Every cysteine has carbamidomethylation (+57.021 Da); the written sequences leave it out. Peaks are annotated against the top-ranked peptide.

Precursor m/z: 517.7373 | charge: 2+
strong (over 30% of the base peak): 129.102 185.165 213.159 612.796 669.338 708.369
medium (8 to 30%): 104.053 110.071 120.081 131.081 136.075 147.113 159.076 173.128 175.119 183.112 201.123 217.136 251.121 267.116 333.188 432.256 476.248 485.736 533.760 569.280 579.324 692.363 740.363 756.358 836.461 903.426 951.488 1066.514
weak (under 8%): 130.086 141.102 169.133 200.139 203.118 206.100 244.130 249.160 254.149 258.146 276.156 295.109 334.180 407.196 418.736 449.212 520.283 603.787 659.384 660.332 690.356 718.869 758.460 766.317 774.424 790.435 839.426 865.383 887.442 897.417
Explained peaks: 147.113: y1 +K; 276.156: y2 +E; 407.196: y3 +M; 520.283: y4 +L; 740.363: y6 +GY; 887.442: y7 +F; 295.109: b2 +M[Oxidation]F; 129.102: y1-18; 130.086: y1-17; 258.146: y2-18; 267.116: a2; 485.736: prec-64^2+; 104.053: imm. M; 120.081: imm. F; 136.075: imm. Y
Peptide matches: {"M[Oxidation]FGYLMEK": "secure, 98%"}
Modifications: oxidation on M1; Formula: C47H71N9O13S2; Mass error: -1.2 ppm; Bonds covered: 6 of 7; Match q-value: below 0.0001; Observed mass: 1033.460 Da; Order taken from the database: G3-Y4
Probably mixed in: LVLSADDKEFVGTR (3+, m/z 517.28): 175.119: y1; 213.159: b2; 333.188: y3; 432.256: y4; 579.324: y5; 708.369: y6; 836.461: y7; 951.488: y8; 1066.514: y9

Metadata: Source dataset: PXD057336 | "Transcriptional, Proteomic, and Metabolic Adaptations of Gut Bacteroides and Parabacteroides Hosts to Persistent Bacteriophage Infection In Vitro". Enzyme: trypsin. Spectra were recorded on Orbitrap Exploris 480 using HCD fragmentation.